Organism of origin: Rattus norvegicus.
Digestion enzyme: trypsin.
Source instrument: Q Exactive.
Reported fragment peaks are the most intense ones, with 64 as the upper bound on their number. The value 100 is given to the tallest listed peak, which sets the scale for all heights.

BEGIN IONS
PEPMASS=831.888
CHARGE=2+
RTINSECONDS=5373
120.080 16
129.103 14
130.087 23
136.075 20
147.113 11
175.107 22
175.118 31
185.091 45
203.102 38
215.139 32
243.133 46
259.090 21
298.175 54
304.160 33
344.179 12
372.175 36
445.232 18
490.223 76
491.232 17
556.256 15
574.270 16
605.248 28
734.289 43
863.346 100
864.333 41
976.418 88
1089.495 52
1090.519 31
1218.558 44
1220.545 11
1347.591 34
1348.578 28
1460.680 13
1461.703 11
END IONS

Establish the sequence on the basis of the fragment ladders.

The 2+ precursor at m/z 831.888 corresponds to a neutral mass of 1661.761 Da.

y series, reading in from the C-terminus, initial value water plus a proton (19.018):
y1 175.118: +156.100 = R
y2 304.160: +129.042 = E
y? 490.223: +186.063 = a gap, perhaps W, or A + D, or E + G
y? 605.248: +115.025 = D
y? 734.289: +129.041 = E
y? 863.346: +129.057 = E
y? 976.418: +113.072 = L/I
y? 1089.495: +113.077 = L/I
y? 1347.591: +258.096 = a mass that would fit E + E
y? 1460.680: +113.089 = L/I
What is left from the last y ion to MH+: 202.09 = a gap, perhaps A + M, or T + T

b series, reading in from the N-terminus, initial value a proton (1.007):
b2 203.102: +202.095 = a gap, perhaps A + M, or T + T
b4 445.232: +242.130 = a gap, perhaps E + L/I, or K + N
b5 574.270: +129.038 = E

Across the two ladders, b 445.232 to the complement of y 1347.591: 129.05 = E

These singly charged ions give only part of the sequence: {202.095}LEELLEED{186.063}ER. Read L as L or I.

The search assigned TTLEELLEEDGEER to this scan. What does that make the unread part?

Gap 202.095 -> TT (202.095)
Gap 186.063 -> GE (186.064)
The whole peptide comes to 1661.763 Da, against 1661.761 measured.

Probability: 99%
Peak identities:
mz,ion
175.11,a2
175.12,y1
185.09,b2-H2O
203.10,b2
215.14,TL internal
243.13,LE internal
259.09,EE internal
298.18,b3-H2O
304.16,y2
344.18,TLE internal
372.18,LEE internal
445.23,b4
490.22,y4
556.26,b5-H2O
574.27,b5
605.25,y5
734.29,y6
863.35,y7
976.42,y8
1089.50,y9
1218.56,y10
1347.59,y11
1460.68,y12